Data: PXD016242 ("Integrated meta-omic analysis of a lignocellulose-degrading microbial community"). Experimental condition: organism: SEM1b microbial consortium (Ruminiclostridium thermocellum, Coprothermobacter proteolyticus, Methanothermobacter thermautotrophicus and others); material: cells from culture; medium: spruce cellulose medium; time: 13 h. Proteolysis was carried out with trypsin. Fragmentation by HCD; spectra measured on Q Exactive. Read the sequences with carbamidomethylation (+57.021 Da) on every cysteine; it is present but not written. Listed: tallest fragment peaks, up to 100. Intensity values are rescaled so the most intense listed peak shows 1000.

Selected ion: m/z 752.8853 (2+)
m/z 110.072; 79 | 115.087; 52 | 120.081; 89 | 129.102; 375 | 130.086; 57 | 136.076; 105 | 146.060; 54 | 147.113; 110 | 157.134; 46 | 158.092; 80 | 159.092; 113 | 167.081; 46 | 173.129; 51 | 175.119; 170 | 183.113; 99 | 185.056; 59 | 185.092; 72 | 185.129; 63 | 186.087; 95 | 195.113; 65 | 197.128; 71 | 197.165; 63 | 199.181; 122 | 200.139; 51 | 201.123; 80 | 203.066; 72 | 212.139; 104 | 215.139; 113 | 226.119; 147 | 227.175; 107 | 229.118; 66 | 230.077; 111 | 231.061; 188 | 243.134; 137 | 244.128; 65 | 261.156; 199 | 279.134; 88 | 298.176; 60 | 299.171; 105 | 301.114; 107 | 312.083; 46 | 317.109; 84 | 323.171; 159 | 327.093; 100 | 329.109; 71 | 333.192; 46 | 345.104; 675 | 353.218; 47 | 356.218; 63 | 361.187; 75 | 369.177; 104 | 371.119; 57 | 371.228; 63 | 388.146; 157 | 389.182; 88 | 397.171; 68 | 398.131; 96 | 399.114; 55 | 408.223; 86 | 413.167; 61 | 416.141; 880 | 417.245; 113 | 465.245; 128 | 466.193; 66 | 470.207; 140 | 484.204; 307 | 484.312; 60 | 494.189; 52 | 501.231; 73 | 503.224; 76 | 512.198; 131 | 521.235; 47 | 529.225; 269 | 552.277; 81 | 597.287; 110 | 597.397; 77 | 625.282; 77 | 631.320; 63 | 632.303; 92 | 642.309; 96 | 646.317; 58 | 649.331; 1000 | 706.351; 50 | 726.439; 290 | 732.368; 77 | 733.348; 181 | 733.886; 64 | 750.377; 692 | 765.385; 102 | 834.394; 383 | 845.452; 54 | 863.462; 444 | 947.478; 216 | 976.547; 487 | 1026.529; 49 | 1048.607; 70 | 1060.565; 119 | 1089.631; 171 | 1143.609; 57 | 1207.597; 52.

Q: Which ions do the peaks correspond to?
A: y1 +K 147.113 | y2 +N 261.156 | y3 +F 408.223 | y4 +G 465.245 | y5 +S 552.277 | y6 +P 649.331 | y7 +T 750.377 | y8 +I 863.462 | y9 +L 976.547 | y10 +L 1089.631 | b2 +DD 231.061 | b3 +N 345.104 | b4 +A 416.141 | b5 +L 529.225 | b6 +L 642.309 | y1-H2O 129.102 | y1-NH3 130.086 | y2-NH3 244.128 | y6-H2O 631.320 | y6-NH3 632.303 | y7-H2O 732.368 | y7-NH3 733.348 | y8-H2O 845.452 | b3-H2O 327.093 | b4-H2O 398.131 | b4-NH3 399.114 | b5-NH3 512.198 | b6-NH3 625.282 | a2 203.066 | a3 317.109 | a4 388.146 | a5 501.231 | internal AL-CO 157.134 | internal NA-CO 158.092 | internal PS-H2O 167.081 | internal PS 185.092 | internal AL 185.129 | internal NA 186.087 | internal IT-H2O 197.128 | internal LL-CO 199.181 | internal IT 215.139 | internal LL 227.175 | internal DN 230.077 | internal NAL 299.171 | internal DNA 301.114 | internal PSGF 389.182 | internal PSGFN 503.224 | Imm-F 120.081

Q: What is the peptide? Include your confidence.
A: DDNALLITPSGFNK
Confidence: firm
Runners-up: none

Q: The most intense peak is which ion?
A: m/z 649.331 is assigned as y6, that is, the last 6 residues (PSGFNK), charge 1+.

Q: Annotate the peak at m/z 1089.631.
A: Assignment for m/z 1089.631: y10, i.e. the last 10 residues (LLITPSGFNK), charge 1+.

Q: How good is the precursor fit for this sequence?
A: Calculated m/z: 752.8857; error: -0.6 ppm.